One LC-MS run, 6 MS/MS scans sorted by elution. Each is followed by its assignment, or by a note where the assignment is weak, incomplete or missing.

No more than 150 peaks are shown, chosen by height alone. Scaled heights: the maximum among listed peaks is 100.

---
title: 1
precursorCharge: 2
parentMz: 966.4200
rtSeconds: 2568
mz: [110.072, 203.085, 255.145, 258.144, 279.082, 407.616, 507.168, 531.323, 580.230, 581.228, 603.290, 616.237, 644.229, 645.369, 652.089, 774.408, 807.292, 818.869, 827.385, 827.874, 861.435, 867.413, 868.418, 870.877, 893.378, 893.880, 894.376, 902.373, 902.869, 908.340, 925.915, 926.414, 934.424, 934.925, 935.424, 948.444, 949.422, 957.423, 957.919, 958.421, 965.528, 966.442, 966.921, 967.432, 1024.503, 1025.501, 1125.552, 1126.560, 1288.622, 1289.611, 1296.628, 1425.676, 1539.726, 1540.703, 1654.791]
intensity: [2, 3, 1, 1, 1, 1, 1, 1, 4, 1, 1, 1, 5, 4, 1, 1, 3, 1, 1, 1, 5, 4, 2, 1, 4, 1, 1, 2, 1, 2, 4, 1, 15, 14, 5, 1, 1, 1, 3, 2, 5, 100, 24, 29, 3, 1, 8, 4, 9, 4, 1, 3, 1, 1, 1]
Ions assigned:
* 531.323 = y4
* 645.369 = y5
* 774.408 = y6
* 861.435 = y7
* 1024.503 = y8
* 1125.552 = y9
* 1288.622 = y10
* 1425.676 = y11
* 1539.726 = y13
* 827.385 = y14++
* 279.082 = b2
* 507.168 = b5
* 644.229 = b6
* 807.292 = b7
* 908.340 = b8
* 893.378 = b15++
* 258.144 = y2-H2O
* 818.869 = y14-NH3++
* 580.230 = b6-CH4SO
* 616.237 = a6
* 934.424 = p-CH4SO++
* 957.423 = p-H2O++
* 957.919 = p-NH3++
* 110.072 = immonium H
* 581.228 = b6-CH4SO iso1
* 893.880 = b15++ iso1
* 894.376 = b15++ iso2
* 934.925 = p-CH4SO++ iso1
* 935.424 = p-CH4SO++ iso2
* 958.421 = p-NH3++ iso1
* 1025.501 = y8 iso1
* 1126.560 = y9 iso1
Putative IDs:
1. M(ox)MNGGHYTYSENRVEK	medium
2. MM(ox)NGGHYTYSENRVEK	very low
Localization is not certain.
Protein match: Parkinson disease protein 7 (PARK7, Q99497)

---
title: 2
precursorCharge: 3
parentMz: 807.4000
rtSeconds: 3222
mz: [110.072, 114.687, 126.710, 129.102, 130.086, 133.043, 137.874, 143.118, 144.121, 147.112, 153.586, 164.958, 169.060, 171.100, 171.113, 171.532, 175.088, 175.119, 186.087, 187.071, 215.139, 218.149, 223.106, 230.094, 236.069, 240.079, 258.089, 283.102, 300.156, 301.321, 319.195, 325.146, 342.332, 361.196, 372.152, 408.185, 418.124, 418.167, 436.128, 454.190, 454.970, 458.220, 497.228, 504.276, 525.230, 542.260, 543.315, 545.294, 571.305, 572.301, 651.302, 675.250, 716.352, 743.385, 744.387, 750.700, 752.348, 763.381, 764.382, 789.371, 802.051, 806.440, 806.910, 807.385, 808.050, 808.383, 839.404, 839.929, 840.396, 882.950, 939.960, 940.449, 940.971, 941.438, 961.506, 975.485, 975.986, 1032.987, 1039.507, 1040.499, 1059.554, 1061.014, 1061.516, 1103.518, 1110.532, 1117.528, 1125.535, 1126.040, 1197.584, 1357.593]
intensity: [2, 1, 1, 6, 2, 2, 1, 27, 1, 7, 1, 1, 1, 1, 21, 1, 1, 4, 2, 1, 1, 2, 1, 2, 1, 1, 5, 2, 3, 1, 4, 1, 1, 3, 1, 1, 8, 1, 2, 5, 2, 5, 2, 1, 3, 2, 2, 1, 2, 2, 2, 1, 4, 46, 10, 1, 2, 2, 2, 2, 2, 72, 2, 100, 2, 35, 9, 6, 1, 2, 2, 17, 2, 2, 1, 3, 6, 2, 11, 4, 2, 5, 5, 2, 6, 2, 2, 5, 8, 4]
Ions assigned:
* 147.112 = y1
* 218.149 = y2
* 319.195 = y3
* 504.276 = y5
* 1103.518 = y11
* 882.950 = y17++
* 939.960 = y18++
* 975.485 = y19++
* 1061.014 = y21++
* 1125.535 = y22++
* 750.700 = y22+++
* 171.113 = b2
* 300.156 = b3
* 542.260 = b6
* 840.396 = b9
* 129.102 = y1-H2O
* 130.086 = y1-NH3
* 454.190 = b5-NH3
* 525.230 = b6-NH3
* 143.118 = a2
* 372.152 = internal EGNA
* 110.072 = immonium H
* 144.121 = a2 iso1
* 975.986 = y19++ iso1
* 1061.516 = y21++ iso1
* 1126.040 = y22++ iso1
Putative IDs:
1. GLEGNANSPAHLRGPEQTSGQTAK	fairly high
Molecular formula: C99H162N34O37; Protein match: Biorientation of chromosomes in cell division protein 1-like 1 (BOD1L1, Q8NFC6)

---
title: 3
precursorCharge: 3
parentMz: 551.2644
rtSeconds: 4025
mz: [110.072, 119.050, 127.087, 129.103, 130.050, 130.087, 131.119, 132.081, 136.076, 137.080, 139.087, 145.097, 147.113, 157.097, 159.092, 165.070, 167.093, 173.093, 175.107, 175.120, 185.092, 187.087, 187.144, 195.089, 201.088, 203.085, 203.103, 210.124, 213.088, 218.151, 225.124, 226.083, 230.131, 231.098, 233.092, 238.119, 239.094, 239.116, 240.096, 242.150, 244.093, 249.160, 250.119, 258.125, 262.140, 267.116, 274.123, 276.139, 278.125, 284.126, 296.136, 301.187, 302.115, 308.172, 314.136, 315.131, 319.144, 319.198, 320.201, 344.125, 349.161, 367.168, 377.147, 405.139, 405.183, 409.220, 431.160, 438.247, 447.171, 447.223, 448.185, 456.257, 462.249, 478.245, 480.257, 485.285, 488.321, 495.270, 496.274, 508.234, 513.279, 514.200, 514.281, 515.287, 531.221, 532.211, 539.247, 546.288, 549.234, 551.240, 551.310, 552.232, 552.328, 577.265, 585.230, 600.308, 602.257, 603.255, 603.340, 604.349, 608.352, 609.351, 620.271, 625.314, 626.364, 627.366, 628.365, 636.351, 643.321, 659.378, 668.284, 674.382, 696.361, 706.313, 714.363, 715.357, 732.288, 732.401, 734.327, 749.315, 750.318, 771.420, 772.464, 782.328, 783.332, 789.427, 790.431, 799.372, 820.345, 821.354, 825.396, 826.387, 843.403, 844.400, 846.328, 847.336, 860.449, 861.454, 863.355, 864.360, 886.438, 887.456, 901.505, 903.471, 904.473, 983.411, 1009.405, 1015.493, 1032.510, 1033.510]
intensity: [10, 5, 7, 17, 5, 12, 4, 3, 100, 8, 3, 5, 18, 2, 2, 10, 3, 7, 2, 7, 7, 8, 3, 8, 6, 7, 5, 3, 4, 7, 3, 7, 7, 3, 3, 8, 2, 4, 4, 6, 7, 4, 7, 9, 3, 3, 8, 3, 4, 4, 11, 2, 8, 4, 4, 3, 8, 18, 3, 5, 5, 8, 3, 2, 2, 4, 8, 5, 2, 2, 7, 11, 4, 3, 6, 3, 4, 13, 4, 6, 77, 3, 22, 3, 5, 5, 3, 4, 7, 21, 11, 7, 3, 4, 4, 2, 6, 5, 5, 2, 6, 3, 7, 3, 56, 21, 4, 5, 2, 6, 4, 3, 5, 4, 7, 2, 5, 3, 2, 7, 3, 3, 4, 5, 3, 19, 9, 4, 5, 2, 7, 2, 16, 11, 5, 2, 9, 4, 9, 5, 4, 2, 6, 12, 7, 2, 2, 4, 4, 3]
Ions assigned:
* 147.113 = y1
* 218.151 = y2
* 319.198 = y3
* 456.257 = y4
* 513.279 = y5
* 626.364 = y6
* 789.427 = y7
* 903.471 = y8
* 1032.510 = y9
* 319.144 = b2
* 448.185 = b3
* 549.234 = b4
* 620.271 = b5
* 749.315 = b6
* 863.355 = b7
* 129.103 = y1-H2O
* 130.087 = y1-NH3
* 301.187 = y3-H2O
* 438.247 = y4-H2O
* 495.270 = y5-H2O
* 608.352 = y6-H2O
* 771.420 = y7-H2O
* 886.438 = y8-NH3
* 1015.493 = y9-NH3
* 302.115 = b2-NH3
* 431.160 = b3-NH3
* 531.221 = b4-H2O
* 532.211 = b4-NH3
* 602.257 = b5-H2O
* 732.288 = b6-NH3
* 846.328 = b7-NH3
* 145.097 = internal TA-CO
* 167.093 = internal GH-CO
* 173.093 = internal TA
* 195.089 = internal GH
* 201.088 = internal AE
* 203.103 = internal ET-CO
* 213.088 = internal ET-H2O
* 226.083 = internal EN-H2O
* 231.098 = internal ET
* 239.116 = internal HT
* 244.093 = internal EN
* 278.125 = internal GHT-H2O
* 296.136 = internal GHT
* 308.172 = internal LGH
* 315.131 = internal AEN
* 409.220 = internal LGHT
* 110.072 = immonium H
* 136.076 = immonium Y
* 137.080 = immonium Y iso1
* 320.201 = y3 iso1
* 496.274 = y5-H2O iso1
* 514.281 = y5 iso1
* 515.287 = y5 iso2
* 609.351 = y6-H2O iso1
* 627.366 = y6 iso1
* 628.365 = y6 iso2
* 750.318 = b6 iso1
* 790.431 = y7 iso1
* 847.336 = b7-NH3 iso1
* 864.360 = b7 iso1
* 904.473 = y8 iso1
* 1033.510 = y9 iso1
Putative IDs:
1. (carb)-M(ox)KETAENYLGHTAK	high
Molecular formula: C69H110N20O25S; Protein match: Stress-70 protein, mitochondrial (HSPA9, P38646)

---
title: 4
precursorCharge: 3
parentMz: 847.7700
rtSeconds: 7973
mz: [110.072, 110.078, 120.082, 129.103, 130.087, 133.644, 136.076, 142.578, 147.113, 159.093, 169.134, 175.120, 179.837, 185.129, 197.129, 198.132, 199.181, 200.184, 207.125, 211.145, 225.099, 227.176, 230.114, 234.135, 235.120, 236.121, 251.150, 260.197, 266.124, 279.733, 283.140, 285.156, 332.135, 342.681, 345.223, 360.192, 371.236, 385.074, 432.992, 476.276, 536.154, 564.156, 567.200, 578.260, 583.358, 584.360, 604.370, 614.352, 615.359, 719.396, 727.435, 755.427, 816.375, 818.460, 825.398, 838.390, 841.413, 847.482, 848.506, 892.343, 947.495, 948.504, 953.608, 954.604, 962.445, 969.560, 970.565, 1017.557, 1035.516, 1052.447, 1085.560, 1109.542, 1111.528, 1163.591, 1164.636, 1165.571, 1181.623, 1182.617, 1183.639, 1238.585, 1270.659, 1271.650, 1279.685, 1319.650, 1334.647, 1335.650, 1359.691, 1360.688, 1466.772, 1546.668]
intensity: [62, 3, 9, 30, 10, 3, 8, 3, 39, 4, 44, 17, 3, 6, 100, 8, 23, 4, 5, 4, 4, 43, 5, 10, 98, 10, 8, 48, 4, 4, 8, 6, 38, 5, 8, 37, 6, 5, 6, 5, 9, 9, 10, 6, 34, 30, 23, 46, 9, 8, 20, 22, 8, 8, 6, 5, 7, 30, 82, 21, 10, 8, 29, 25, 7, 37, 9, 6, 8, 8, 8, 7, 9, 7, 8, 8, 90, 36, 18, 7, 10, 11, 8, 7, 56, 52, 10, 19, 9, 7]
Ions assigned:
* 147.113 = y1
* 260.197 = y2
* 476.276 = y4
* 604.370 = y5
* 719.396 = y6
* 818.460 = y7
* 947.495 = y8
* 1181.623 = y10
* 235.120 = b2
* 962.445 = b8
* 1359.691 = b12
* 129.103 = y1-H2O
* 130.087 = y1-NH3
* 371.236 = y3-H2O
* 1163.591 = y10-H2O
* 332.135 = b3-H2O
* 207.125 = a2
* 1270.659 = p++
* 285.156 = internal IGN
* 578.260 = internal PHEVD
* 110.072 = immonium H
* 120.082 = immonium F
* 236.121 = b2 iso1
* 948.504 = y8 iso1
* 1182.617 = y10 iso1
* 1360.688 = b12 iso1
Putative IDs:
1. HPDSHQLFIGNLPHEVDKSELK isolated at M+1	fairly high
Molecular formula: C113H174N32O35; Protein match: Ras GTPase-activating protein-binding protein 1 (G3BP1, Q13283)

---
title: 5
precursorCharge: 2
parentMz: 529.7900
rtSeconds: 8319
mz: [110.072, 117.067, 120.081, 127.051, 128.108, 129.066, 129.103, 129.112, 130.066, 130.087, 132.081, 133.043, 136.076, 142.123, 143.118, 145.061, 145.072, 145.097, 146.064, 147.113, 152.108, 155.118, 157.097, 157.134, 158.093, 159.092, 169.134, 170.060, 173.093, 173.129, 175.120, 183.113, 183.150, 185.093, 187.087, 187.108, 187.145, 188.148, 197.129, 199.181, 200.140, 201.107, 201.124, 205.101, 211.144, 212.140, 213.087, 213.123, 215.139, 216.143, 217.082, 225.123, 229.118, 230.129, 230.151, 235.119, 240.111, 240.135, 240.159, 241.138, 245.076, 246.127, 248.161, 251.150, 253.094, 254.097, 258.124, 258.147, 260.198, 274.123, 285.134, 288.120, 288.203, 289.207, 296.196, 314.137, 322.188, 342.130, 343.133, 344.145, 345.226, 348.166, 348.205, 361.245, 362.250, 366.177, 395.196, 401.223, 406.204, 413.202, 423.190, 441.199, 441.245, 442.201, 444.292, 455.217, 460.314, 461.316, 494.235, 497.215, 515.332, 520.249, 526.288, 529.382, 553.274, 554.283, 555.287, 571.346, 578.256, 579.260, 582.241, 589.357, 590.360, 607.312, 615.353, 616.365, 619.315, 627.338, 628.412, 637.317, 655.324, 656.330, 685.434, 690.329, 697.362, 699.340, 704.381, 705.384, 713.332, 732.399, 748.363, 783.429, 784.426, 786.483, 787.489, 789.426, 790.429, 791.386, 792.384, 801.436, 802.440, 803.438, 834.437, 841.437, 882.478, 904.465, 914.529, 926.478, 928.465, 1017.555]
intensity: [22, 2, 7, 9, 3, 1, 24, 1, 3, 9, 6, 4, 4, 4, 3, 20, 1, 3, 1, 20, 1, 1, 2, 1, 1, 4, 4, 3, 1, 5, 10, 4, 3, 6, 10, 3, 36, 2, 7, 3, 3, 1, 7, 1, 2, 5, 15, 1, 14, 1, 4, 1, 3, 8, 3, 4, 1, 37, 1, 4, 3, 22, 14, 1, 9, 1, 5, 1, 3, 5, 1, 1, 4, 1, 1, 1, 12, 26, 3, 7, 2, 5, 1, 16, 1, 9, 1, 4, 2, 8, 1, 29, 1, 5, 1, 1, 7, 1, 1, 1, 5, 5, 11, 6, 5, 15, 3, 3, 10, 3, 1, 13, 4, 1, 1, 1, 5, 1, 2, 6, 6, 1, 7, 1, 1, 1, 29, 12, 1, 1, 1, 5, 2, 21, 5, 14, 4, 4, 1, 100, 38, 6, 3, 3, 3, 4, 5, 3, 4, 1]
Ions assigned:
* 147.113 = y1
* 248.161 = y2
* 361.245 = y3
* 460.314 = y4
* 589.357 = y5
* 704.381 = y6
* 801.436 = y7
* 401.223 = y7++
* 914.529 = y8
* 145.061 = b1
* 258.147 = b2
* 129.103 = y1-H2O
* 130.087 = y1-NH3
* 571.346 = y5-H2O
* 783.429 = y7-H2O
* 240.135 = b2-H2O
* 117.067 = a1
* 230.151 = a2
* 342.130 = internal PDE
* 344.145 = internal DEV
* 441.199 = internal PDEV
* 455.217 = internal LPDE
* 554.283 = internal PDEVL
* 146.064 = b1 iso1
* 241.138 = b2-H2O iso1
* 343.133 = internal PDE iso1
* 362.250 = y3 iso1
* 442.201 = internal PDEV iso1
* 461.316 = y4 iso1
* 555.287 = internal PDEVL iso1
* 590.360 = y5 iso1
* 705.384 = y6 iso1
* 784.426 = y7-H2O iso1
* 802.440 = y7 iso1
* 803.438 = y7 iso2
Putative IDs:
1. (carb)-TLPDEVLTK	high
Molecular formula: C46H79N11O17; Protein match: Apoptosis inhibitor 5 (API5, Q9BZZ5)

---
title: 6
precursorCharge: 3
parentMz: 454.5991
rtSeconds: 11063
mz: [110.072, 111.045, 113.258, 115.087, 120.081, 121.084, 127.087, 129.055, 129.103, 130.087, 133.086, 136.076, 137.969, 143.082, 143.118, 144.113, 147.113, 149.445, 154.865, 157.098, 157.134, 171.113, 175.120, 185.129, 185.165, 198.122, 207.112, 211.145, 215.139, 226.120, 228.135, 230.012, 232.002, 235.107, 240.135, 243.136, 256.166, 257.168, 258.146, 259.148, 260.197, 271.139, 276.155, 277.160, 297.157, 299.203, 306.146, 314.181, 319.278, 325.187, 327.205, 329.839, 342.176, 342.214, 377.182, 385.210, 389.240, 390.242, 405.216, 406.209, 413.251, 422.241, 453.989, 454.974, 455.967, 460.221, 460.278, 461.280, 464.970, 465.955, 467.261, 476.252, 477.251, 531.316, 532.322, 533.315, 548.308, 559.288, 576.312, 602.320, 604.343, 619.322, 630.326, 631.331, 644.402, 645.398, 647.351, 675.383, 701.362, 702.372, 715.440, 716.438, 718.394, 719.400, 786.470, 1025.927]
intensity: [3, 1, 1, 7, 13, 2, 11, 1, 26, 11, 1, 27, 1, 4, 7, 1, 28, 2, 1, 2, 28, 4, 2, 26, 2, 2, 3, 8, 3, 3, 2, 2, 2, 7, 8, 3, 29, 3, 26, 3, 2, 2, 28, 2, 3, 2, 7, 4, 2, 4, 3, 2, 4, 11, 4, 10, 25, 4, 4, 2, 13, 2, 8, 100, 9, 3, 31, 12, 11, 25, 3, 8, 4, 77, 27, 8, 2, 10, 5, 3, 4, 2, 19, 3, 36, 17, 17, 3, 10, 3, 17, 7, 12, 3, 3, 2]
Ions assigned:
* 147.113 = y1
* 276.155 = y2
* 389.240 = y3
* 460.278 = y4
* 531.316 = y5
* 644.402 = y6
* 715.440 = y7
* 786.470 = y8
* 143.082 = b1
* 342.214 = b3
* 413.251 = b4
* 576.312 = b5
* 647.351 = b6
* 718.394 = b7
* 129.103 = y1-H2O
* 130.087 = y1-NH3
* 258.146 = y2-H2O
* 325.187 = b3-NH3
* 198.122 = b4-H2O++
* 559.288 = b5-NH3
* 630.326 = b6-NH3
* 701.362 = b7-NH3
* 115.087 = a1
* 157.134 = internal AL-CO
* 185.129 = internal AL
* 207.112 = internal AY-CO
* 215.139 = internal LE-CO
* 235.107 = internal AY
* 243.136 = internal LE
* 256.166 = internal AAL
* 306.146 = internal AYA
* 327.205 = internal AALA
* 377.182 = internal AYAA
* 385.210 = internal AALE
* 136.076 = immonium Y
* 257.168 = internal AAL iso1
* 259.148 = y2-H2O iso1
* 277.160 = y2 iso1
* 390.242 = y3 iso1
* 461.280 = y4 iso1
* 532.322 = y5 iso1
* 631.331 = b6-NH3 iso1
* 702.372 = b7-NH3 iso1
* 716.438 = y7 iso1
* 719.400 = b7 iso1
Putative IDs:
1. (carb)-VAKAYAALAALEK	high
Molecular formula: C62H104N16O18; Protein match: Interleukin enhancer-binding factor 3 (ILF3, Q12906)

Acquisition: Organism(s): Homo sapiens. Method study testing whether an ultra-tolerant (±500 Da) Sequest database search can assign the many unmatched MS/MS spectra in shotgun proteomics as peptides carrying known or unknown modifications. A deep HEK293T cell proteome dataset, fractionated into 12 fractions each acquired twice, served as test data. Proteolytic enzyme: trypsin. Fragmentation used: HCD.